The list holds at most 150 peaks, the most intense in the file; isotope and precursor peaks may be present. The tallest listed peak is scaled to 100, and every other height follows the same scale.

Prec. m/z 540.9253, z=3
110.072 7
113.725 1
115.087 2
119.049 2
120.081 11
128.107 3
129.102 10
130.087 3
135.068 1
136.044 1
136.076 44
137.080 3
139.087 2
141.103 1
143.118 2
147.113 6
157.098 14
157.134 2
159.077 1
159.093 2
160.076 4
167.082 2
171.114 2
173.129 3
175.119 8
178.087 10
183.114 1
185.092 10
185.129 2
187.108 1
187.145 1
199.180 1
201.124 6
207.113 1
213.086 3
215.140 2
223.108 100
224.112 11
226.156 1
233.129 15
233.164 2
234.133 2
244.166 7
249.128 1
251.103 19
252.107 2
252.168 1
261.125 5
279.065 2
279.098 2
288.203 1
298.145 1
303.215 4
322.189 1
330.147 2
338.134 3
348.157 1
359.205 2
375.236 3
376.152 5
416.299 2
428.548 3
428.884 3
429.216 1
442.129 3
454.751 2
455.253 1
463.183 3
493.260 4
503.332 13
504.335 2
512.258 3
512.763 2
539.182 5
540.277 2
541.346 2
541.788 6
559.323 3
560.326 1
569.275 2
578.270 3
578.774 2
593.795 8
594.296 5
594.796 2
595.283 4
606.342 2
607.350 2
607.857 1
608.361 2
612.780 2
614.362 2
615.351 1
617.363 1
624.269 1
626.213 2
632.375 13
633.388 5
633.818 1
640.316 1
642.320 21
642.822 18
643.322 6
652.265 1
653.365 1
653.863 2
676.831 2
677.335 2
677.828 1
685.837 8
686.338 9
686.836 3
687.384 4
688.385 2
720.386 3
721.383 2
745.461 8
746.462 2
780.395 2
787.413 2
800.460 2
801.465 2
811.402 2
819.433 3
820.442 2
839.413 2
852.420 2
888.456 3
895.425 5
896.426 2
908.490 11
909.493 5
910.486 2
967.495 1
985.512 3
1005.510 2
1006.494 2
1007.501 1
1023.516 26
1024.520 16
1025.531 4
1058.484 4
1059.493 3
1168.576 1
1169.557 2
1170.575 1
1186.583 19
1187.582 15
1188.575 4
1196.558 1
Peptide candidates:
  SYSPYDM(diox)LESIRK | 0.90
Modifications: dioxidation on M7
Chemical formula: C70H109N17O25S
Calculated monoisotopic mass: 1619.7501 Da
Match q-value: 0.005
Neutral mass: 1619.754 Da
Order not shown by the fragments: S1-Y2
Annotation: 129.102: y1-18 | 130.087: y1-17 | 136.076: imm(Y) | 137.080: imm(Y) iso1 | 147.113: y1 | 157.098: internal SP-28 | 167.082: internal SP-18 | 173.129: internal SI-28 | 183.114: internal SI-18 | 185.092: internal SP | 201.124: internal SI | 223.108: a2 | 224.112: a2 iso1 | 233.129: internal PY-28 | 234.133: internal PY-28 iso1 | 251.103: b2 | 252.107: b2 iso1 | 252.168: y4^2+ | 261.125: internal PY | 279.065: internal DM(diox) | 279.098: internal YD | 303.215: y2 | 330.147: internal YSP-18 | 338.134: b3 | 348.157: internal YSP | 376.152: internal PYD | 416.299: y3 | 428.548: y10^3+ | 428.884: y10^3+ iso1 | 429.216: y10^3+ iso2 | 442.129: internal YDM(diox) | 454.751: y7^2+ | 455.253: y7^2+ iso1 | 463.183: internal SPYD | 503.332: y4 | 504.335: y4 iso1 | 512.258: y8^2+ | 512.763: y8^2+ iso1 | 539.182: internal PYDM(diox) | 593.795: y9^2+ | 594.296: y9^2+ iso1 | 594.796: y9^2+ iso2 | 614.362: y5-18 | 615.351: y5-17 | 632.375: y5 | 642.320: y10^2+ | 642.822: y10^2+ iso1 | 643.322: y10^2+ iso2 | 652.265: internal PYDM(diox)L | 676.831: y11-18^2+ | 677.335: y11-18^2+ iso1 | 685.837: y11^2+ | 686.338: y11^2+ iso1 | 686.836: y11^2+ iso2 | 745.461: y6 | 746.462: y6 iso1 | 908.490: y7 | 909.493: y7 iso1 | 1005.510: y8-18 | 1006.494: y8-17 | 1007.501: y8-17 iso1 | 1023.516: y8 | 1024.520: y8 iso1 | 1025.531: y8 iso2 | 1168.576: y9-18 | 1169.557: y9-17 | 1186.583: y9 | 1187.582: y9 iso1 | 1188.575: y9 iso2

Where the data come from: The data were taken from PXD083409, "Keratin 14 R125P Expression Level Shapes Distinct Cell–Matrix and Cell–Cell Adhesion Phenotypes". The sample analysed here came from Homo sapiens. The sample: material: integrin adhesion complexes from keratinocytes; time: 72 h culture; extract: DTBP-crosslinked integrin adhesion complex isolation, in-gel trypsin digestion. Proteins were subjected to digestion with trypsin. Run on Q Exactive HF.